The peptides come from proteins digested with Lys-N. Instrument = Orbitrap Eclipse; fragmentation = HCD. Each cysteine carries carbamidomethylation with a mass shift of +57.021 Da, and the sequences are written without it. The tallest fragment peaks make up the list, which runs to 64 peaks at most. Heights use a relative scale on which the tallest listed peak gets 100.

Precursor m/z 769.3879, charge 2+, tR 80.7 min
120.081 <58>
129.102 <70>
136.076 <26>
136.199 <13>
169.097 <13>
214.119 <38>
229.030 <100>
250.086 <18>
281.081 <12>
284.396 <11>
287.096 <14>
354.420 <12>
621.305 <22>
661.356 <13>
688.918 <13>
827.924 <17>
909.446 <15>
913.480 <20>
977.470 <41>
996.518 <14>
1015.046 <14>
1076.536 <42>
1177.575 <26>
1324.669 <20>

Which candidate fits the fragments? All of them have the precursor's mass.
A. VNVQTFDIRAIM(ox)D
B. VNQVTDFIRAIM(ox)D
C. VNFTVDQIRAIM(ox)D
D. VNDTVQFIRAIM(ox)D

(C)
In terms of matched b and y ions, the counts are 4 for A, 4 for B, 7 for C and 4 for D.

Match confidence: 99%
Marked peaks: y2 (281.081), y5 (621.305), y8 (977.470), y9 (1076.536), y10 (1177.575), y11 (1324.669), b2 (214.119), immonium F (120.081)